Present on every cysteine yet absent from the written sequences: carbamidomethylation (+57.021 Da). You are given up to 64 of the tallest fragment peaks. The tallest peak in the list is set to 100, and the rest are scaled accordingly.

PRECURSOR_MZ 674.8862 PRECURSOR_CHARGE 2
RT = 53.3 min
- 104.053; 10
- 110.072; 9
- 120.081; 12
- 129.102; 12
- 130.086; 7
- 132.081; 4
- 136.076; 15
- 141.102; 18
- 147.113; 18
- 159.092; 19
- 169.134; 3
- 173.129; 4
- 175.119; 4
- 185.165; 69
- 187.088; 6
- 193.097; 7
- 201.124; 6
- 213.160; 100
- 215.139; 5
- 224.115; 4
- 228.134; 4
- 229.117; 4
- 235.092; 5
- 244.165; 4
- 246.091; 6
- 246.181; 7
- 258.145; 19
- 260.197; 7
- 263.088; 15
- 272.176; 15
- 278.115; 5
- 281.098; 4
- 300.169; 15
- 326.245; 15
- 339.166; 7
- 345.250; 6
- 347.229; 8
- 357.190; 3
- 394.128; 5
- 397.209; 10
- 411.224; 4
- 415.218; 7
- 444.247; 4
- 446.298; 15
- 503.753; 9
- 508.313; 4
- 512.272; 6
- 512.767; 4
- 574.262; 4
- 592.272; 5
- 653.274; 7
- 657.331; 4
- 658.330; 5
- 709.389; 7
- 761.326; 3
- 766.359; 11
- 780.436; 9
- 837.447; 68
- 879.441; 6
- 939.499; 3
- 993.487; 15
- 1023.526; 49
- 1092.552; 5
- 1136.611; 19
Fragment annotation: 147.11 = y1 +K, 246.18 = y2 +V, 345.25 = y3 +V, 508.31 = y4 +Y, 709.39 = y6 +NS, 837.45 = y8 +GA, 1023.53 = y9 +W, 512.27 = y9++, 1136.61 = y10 +I, 213.16 = b2 +LV, 326.25 = b3 +I, 129.10 = y1-H2O, 130.09 = y1-NH3, 503.75 = y9-NH3++, 185.17 = a2, 272.18 = IW-CO internal, 300.17 = IW internal, 357.19 = IWG internal, 136.08 = imm. Y, 159.09 = imm. W
Match: LVIWGANSYVVK (very high, 99%)
PTMs: none
Bond coverage: 8 of 11
Protein match: AB hydrolase-1 domain-containing protein (PSYICH_LOCUS13468, A0A9P0D9W1)
Residues: 151-162
Taxon: Psylliodes chrysocephalus
Neutral mass: 1347.758 Da
Stretches of unproven order: L1-V2, G5-A6, N7-S8
Further peaks fit a co-eluting peptide: SGLVNLLCSQMK (2+), giving 258.15 = b3, 653.27 = y5, 766.36 = y6, 879.44 = y7, 993.49 = y8, 1092.55 = y9

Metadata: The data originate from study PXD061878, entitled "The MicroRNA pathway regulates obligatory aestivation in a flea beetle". Taxonomy: Psylliodes chrysocephalus. Proteins were subjected to digestion with trypsin. Note that the data were acquired on Q Exactive with HCD fragmentation.